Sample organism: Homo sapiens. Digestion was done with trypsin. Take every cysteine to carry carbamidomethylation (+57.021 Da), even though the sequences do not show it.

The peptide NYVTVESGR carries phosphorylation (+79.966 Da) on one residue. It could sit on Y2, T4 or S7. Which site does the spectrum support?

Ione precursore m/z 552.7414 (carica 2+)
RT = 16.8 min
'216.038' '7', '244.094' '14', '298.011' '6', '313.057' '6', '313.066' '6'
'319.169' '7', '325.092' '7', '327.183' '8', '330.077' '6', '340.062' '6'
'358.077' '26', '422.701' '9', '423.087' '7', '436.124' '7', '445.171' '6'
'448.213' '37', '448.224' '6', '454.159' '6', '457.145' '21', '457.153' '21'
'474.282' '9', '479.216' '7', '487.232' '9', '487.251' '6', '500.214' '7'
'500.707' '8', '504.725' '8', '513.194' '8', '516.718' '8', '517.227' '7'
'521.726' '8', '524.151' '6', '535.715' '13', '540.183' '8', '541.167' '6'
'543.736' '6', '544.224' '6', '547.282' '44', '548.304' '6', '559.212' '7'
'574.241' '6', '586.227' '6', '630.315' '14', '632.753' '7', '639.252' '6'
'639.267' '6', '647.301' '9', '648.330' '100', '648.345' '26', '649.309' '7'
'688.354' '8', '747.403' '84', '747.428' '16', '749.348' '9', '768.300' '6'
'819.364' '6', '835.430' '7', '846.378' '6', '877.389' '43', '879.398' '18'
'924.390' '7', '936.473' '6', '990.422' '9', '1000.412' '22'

Site: Y2. Peptide: NY[Phospho]VTVESGR. Ion evidence (b2 at 358.077, y6 at 648.330 and y7 at 747.403) fits Y2, not T4. When tested against y5 at 547.282, y6 at 648.330 and y7 at 747.403, the placement at Y2 holds and the placement at S7 does not.

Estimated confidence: 99%
Identified fragments:
| m/z | ion |
|---|---|
| 319.17 | y3 |
| 448.21 | y4 |
| 547.28 | y5 |
| 648.33 | y6 |
| 747.40 | y7 |
| 990.42 | y8 |
| 358.08 | b2 |
| 457.15 | b3 |
| 630.32 | y6-H2O |
| 340.06 | b2-H2O |
| 540.18 | b4-H2O |
| 541.17 | b4-NH3 |
| 639.25 | b5-H2O |
| 768.30 | b6-H2O |
| 330.08 | a2 |
| 543.74 | p-H2O++ |
| 544.22 | p-NH3++ |